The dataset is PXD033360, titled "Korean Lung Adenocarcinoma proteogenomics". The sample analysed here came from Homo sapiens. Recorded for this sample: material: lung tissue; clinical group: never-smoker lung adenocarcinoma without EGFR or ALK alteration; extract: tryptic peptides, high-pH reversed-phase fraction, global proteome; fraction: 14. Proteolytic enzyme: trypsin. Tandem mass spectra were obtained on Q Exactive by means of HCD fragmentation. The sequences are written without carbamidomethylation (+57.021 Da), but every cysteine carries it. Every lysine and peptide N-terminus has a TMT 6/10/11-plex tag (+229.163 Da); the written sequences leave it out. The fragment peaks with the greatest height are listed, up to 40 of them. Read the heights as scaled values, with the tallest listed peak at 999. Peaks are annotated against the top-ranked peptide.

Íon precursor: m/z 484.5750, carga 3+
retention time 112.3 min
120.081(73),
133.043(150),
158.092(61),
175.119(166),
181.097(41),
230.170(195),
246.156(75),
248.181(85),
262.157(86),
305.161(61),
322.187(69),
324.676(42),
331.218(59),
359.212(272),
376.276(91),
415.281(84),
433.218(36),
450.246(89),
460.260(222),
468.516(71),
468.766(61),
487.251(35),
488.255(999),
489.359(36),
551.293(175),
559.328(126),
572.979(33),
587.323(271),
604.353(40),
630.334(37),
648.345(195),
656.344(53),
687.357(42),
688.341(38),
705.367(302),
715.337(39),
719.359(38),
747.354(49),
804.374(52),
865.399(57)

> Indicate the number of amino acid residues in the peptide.
The peptide is 10 residues long.

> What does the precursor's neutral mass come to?
By the relation M = (m/z − 1.00728) × 3, M is 1450.703 Da.

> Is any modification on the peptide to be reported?
The answer is no.

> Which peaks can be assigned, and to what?
y1 +R 175.12, y2 +F 322.19, y3 +Q 450.25, y4 +T 551.29, y5 +P 648.35, y5^2 324.68, y6 +G 705.37, y7 +C 865.40, b1 +E 359.21, b2 +E 488.26, b3 +V 587.32, b4 +C 747.35, b5 +G 804.37, y1-17 158.09, y2-17 305.16, y3-17 433.22, y5-18 630.33, y6-18 687.36, y6-17 688.34, a1 331.22, a2 460.26, a3 559.33, a4 719.36, immonium F 120.08, immonium C(cam) 133.04, intact tag 230.17

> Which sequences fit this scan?
EEVCGPTQFR (prob. 0.99)

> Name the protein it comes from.
Basement membrane-specific heparan sulfate proteoglycan core protein (HSPG2, P98160), residues 365 to 374.